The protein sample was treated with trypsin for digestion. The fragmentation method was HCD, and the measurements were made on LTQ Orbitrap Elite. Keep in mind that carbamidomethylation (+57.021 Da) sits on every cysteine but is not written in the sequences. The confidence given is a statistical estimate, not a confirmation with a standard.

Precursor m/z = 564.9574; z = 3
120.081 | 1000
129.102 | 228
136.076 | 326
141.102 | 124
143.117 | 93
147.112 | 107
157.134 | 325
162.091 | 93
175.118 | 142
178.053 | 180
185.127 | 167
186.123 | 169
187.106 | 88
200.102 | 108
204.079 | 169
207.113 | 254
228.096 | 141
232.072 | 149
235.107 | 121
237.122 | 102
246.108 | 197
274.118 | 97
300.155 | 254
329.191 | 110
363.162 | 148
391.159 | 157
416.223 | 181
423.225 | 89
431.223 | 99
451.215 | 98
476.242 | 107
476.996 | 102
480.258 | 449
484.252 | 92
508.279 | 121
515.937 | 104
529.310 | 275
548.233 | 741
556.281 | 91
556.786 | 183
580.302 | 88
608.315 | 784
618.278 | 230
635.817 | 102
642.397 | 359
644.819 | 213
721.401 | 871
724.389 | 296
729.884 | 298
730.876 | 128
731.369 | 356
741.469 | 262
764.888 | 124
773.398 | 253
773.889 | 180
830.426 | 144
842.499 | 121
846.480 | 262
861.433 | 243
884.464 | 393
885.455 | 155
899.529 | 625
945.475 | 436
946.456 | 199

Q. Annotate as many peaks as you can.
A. 175.118: y1 +R | 724.389: y6 | 861.433: y7 +H | 431.223: y7^2 | 580.302: y10^2 +NAL | 644.819: y11^2 +E | 729.884: y13^2 +GL | 773.398: y14^2 +S | 235.107: b2 +FS | 635.817: y11-H2O^2 | 764.888: y14-NH3^2 | 274.118: b3-H2O | 476.242: b9-H2O^2 | 207.113: a2 | 300.155: GLE internal | 120.081: imm(F)

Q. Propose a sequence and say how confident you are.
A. FSGLENALHGHNQLR
Estimated confidence: 99%
Next best: none